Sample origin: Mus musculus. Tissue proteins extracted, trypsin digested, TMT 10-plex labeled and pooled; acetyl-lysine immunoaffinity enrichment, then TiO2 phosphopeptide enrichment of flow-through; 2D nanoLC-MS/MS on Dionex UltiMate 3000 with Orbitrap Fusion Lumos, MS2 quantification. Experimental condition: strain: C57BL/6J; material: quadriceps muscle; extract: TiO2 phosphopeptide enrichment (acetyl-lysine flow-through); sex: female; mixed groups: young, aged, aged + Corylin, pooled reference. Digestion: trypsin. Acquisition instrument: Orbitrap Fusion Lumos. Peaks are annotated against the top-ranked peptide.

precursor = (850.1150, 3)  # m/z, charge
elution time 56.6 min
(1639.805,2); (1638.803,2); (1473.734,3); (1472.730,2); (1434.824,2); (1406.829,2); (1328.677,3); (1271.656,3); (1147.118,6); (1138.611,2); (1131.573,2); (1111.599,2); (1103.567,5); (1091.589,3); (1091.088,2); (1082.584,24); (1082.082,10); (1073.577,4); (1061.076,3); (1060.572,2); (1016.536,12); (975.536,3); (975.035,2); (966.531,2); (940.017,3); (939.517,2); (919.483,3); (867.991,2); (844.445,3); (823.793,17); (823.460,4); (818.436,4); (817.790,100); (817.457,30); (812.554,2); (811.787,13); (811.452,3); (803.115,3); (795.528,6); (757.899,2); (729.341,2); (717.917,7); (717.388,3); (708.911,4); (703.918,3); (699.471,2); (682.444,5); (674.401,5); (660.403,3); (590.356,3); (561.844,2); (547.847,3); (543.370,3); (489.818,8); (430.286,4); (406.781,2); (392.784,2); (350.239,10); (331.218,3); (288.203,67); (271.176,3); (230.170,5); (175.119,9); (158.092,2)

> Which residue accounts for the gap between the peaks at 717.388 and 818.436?
Measured gap 101.048 versus residue mass 101.048: a match to threonine (T).

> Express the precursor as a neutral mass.
It comes to 2547.323 Da, via (m/z − 1.00728) × 3.

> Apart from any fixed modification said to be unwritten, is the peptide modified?
Reportable modification: yes; a TMT 6/10/11-plex tag on the N-terminus and phosphorylation on S7.

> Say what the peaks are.
175.12 y1 | 288.20 y2 | 717.39 y7 | 818.44 y8 | 919.48 y9 | 1016.54 y10 | 1103.57 y11 | 1271.66 y13 | 1328.68 y14 | 1472.73 y16 | 331.22 b1 | 430.29 b2 | 543.37 b3 | 699.47 b4 | 350.24 b4^2 | 812.55 b5 | 406.78 b5^2 | 158.09 y1-NH3 | 271.18 y2-NH3 | 1638.80 y18-H3PO4 | 1060.57 y22-H3PO4^2 | 682.44 b4-NH3 | 795.53 b5-NH3 | 489.82 b7-H3PO4^2 | 561.84 b9-H3PO4^2 | 590.36 b10-H3PO4^2 | 674.40 b12-H3PO4^2 | 1434.82 b13-H3PO4 | 717.92 b13-H3PO4^2 | 757.90 b13-H2O^2 | 939.52 b18-H3PO4^2 | 975.04 b19-H3PO4^2 | 1082.08 b21-H3PO4^2 | 817.46 precursor-H3PO4^3 | 844.45 precursor-NH3^3 | 230.17 whole tag | 940.02 b18-H3PO4^2 iso1 | 975.54 b19-H3PO4^2 iso1 | 1061.08 y22-H3PO4^2 iso1 | 1082.58 b21-H3PO4^2 iso1 | 1473.73 y16 iso1 | 1639.81 y18-H3PO4 iso1

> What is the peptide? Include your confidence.
[TMT6plex]-TVIRLPS[Phospho]GSGPASPTTGSAVDIR
How sure: near certain, 98%

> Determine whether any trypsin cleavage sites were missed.
1, C-terminal to R4.

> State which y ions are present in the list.
y1, y2, y7, y8, y9, y10, y11, y13, y14 and y16.

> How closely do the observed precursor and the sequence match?
Referenced to the computed m/z of 850.1160, the error is -1.1 ppm.